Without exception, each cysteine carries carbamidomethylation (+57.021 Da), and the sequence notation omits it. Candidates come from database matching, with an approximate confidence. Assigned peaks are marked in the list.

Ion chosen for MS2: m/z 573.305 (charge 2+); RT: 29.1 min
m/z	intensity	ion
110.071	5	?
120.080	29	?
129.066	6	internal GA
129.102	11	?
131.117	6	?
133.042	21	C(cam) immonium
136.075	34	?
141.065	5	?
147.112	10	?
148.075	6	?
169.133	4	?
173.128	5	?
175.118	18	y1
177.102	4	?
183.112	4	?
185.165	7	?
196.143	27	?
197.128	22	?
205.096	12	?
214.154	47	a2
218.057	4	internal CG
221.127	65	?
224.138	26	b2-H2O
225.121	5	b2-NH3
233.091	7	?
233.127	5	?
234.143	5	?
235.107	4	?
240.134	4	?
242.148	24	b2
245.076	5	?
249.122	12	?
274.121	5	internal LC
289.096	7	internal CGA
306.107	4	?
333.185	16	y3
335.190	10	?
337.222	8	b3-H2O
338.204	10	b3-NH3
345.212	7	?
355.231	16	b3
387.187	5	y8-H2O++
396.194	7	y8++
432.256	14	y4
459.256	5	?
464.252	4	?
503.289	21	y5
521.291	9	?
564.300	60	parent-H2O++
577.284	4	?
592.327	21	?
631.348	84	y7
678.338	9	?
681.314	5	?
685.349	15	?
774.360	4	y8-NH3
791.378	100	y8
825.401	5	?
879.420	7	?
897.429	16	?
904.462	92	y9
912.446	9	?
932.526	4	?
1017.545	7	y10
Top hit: QLLCGAAVGTR
Assignment confidence: near certain
Alternatives: n/a
Mods: only the fixed ones
Matched intensity: 58%
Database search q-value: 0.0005
Observed mass: 1144.595 Da

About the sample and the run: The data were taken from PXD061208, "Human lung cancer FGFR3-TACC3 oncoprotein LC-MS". Material from Homo sapiens was analysed. Experimental condition: strain: A549; material: cell lysate immunoprecipitate; genotype: FGFR3 overexpression; extract: anti-FLAG immunoprecipitation. Digestion protease: trypsin. Acquisition details: instrument Orbitrap Exploris 480, fragmentation HCD.